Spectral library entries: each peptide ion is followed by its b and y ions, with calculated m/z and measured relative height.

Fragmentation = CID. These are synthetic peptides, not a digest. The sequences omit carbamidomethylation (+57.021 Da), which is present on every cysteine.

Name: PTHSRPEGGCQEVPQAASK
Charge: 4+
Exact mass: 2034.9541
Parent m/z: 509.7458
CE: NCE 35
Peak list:
147.113;1 "y1+"
153.095;1 "y3++"
199.108;1 "b2+"
212.103;1 "b4++"
226.122;1 "b6+++"
234.145;1 "y2+"
288.144;1 "b8+++"
290.154;1 "b5++"
301.169;11 "y6++"
305.182;1 "y3+"
307.151;1 "b9+++"
338.680;1 "b6++"
350.703;2 "y7++"
360.494;1 "b10+++"
376.219;1 "y4+"
403.181;2 "b11+++"
403.201;2 "b7++"
415.224;1 "y8++"
423.199;1 "b4+"
431.712;1 "b8++"
446.195;46 "b12+++"
460.223;1 "b9++"
479.218;100 "b13+++"
479.254;100 "y9++"
511.569;1 "b14+++"
538.595;1 "y15+++"
540.238;1 "b10++"
554.255;1 "b15+++"
559.269;1 "y10++"
567.606;1 "y16+++"
577.934;1 "b16+++"
579.300;1 "b5+"
587.780;1 "y11++"
601.330;67 "y6+"
601.613;67 "b17+++"
604.267;4 "b11++"
613.292;4 "y17+++"
616.290;1 "y12++"
630.623;2 "b18+++"
646.974;1 "y18+++"
668.789;60 "b12++"
680.812;1 "y13++"
700.399;6 "y7+"
718.323;17 "b13++"
729.338;1 "y14++"
766.849;1 "b14++"
829.441;1 "y8+"
830.878;1 "b15++"
862.417;1 "b8+"
866.397;1 "b16++"
919.434;1 "y17++"
919.438;1 "b9+"

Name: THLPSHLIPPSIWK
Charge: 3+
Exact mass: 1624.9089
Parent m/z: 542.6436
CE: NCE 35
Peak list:
167.100;1 "y2++"
225.129;1 "b4++"
239.114;10 "b2+"
267.158;1 "y4++"
315.684;1 "y5++"
333.192;2 "y2+"
337.174;20 "b6++"
352.198;9 "b3+"
364.211;33 "y6++"
393.716;97 "b7++"
420.753;1 "y7++"
446.276;1 "y3+"
449.251;1 "b4+"
450.259;100 "b8++"
477.295;1 "y8++"
498.785;2 "b9++"
533.308;2 "y4+"
536.283;7 "b5+"
545.824;1 "y9++"
589.340;1 "y10++"
590.827;1 "b11++"
630.361;5 "y5+"
637.866;26 "y11++"
647.369;2 "b12++"
673.342;10 "b6+"
694.408;50 "y12++"
727.414;96 "y6+"
740.409;3 "b13++"
762.938;1 "y13++"
786.426;7 "b7+"
840.498;16 "y7+"
899.510;10 "b8+"
953.582;4 "y8+"
1093.615;1 "b10+"
1177.673;1 "y10+"
1180.647;1 "b11+"
1274.726;1 "y11+"
1293.731;1 "b12+"

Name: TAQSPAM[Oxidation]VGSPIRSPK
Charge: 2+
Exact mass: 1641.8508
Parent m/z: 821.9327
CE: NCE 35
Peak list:
244.166;5 "y2+"
301.151;5 "b3+"
331.198;11 "y3+"
388.183;11 "b4+"
421.248;1 "y8++"
485.235;3 "b5+"
487.299;24 "y4+"
544.300;4 "y10++"
556.273;6 "b6+"
579.819;2 "y11++"
600.383;4 "y5+"
628.345;65 "y12++"
656.838;6 "b13++"
671.861;67 "y13++"
697.436;85 "y6+"
700.354;5 "b14++"
703.308;7 "b7+"
735.890;35 "y14++"
748.880;6 "b15++"
771.409;18 "y15++"
784.468;36 "y7+"
802.376;12 "b8+"
841.489;100 "y8+"
859.398;3 "b9+"
940.557;44 "y9+"
946.430;9 "b10+"
1043.483;1 "b11+"
1087.593;13 "y10+"
1156.567;6 "b12+"
1158.630;10 "y11+"
1255.683;68 "y12+"
1312.668;16 "b13+"
1342.715;25 "y13+"
1399.700;24 "b14+"
1470.773;1 "y14+"
1496.753;1 "b15+"
1541.810;1 "y15+"

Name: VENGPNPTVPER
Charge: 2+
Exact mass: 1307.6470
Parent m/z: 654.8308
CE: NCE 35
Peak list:
229.118;3 "b2+"
304.162;1 "y2+"
343.161;2 "b3+"
400.183;2 "b4+"
401.214;100 "y3+"
455.243;3 "y8++"
483.754;2 "y9++"
497.235;2 "b5+"
500.283;6 "y4+"
540.775;41 "y10++"
601.330;2 "y5+"
605.297;2 "y11++"
611.278;7 "b6+"
698.383;17 "y6+"
708.331;1 "b7+"
809.379;2 "b8+"
812.426;1 "y7+"
908.447;39 "b9+"
909.479;25 "y8+"
966.500;5 "y9+"
1005.500;1 "b10+"
1080.543;6 "y10+"
1134.543;2 "b11+"
1209.586;1 "y11+"